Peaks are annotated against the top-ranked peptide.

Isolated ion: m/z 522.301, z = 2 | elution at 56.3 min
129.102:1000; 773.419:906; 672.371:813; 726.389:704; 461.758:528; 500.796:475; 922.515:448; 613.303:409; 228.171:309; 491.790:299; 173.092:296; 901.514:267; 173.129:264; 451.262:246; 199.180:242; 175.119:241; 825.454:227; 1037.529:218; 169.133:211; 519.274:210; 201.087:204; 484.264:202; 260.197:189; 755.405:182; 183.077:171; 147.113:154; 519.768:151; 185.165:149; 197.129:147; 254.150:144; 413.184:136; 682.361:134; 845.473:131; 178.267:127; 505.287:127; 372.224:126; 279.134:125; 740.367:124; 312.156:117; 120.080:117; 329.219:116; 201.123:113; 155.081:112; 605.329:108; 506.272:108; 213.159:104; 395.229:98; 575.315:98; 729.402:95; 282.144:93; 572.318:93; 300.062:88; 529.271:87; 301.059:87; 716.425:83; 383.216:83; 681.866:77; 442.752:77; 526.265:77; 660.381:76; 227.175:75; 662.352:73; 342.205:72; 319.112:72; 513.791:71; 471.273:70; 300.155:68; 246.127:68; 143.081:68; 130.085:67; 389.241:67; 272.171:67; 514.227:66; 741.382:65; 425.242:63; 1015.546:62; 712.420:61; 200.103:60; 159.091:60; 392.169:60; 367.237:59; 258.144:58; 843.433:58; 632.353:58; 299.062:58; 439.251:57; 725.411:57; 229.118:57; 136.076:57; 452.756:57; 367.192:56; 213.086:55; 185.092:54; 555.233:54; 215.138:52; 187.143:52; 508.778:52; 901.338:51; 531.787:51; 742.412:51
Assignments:
ion	m/z
y1	147.11
y2	260.20
y3	389.24
y4	575.32
y5	672.37
y6	773.42
y7	901.51
y7++	451.26
b1	143.08
b3	372.22
y1-H2O	129.10
y1-NH3	130.09
y6-H2O	755.41
y7-NH3++	442.75
b2-NH3	254.15
PWE internal	413.18
TPWE internal	514.23
PWEL internal	526.27
imm(W)	159.09
Proposed peptide: [Carbamyl]-VKTPWELK
Match probability: 85%
Other possibilities: none of these [15%]
Mods: carbamylation on the N-terminus | Elemental formula: C49H78N12O13 | Bond coverage: 7 of 7 | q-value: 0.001 | Precursor neutral mass: 1042.587 Da | Residues whose order the peaks leave open: none

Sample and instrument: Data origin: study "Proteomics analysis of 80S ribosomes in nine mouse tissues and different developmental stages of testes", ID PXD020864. Taxonomy: Mus musculus. Conditions of this sample: material: kidney; time: adult; extract: 80S ribosome (monosome) proteins. The sample was digested using trypsin. Mass spectrometer: Orbitrap Fusion Lumos. Fragmentation method: HCD.